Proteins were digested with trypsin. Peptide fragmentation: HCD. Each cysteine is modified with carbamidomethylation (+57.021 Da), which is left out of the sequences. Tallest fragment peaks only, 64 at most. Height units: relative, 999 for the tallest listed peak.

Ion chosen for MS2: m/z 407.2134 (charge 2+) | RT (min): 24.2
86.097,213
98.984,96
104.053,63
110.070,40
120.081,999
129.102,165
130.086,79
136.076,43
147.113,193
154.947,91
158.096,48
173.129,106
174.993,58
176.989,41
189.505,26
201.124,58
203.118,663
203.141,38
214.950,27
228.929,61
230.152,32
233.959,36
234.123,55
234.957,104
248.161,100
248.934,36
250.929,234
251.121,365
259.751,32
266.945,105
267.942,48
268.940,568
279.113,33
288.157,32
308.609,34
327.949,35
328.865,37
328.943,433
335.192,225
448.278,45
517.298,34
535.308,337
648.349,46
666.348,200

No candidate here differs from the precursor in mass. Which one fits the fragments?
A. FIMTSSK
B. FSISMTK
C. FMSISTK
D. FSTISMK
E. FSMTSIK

The peptide is FMSISTK (C).

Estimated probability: 99%
Marked peaks: Imm-F (120.08) | a2 (251.12) | y5 (535.31) | y3 (335.19) | Imm-L/I (86.10) | y6 (666.35) | y1 (147.11) | y1-H2O (129.10) | int. SI-CO (173.13) | y2 (248.16) | y1-NH3 (130.09) | Imm-M (104.05) | int. SI (201.12) | y4 (448.28) | y5-H2O (517.30) | b2 (279.11) | y2-H2O (230.15) | int. SIS (288.16)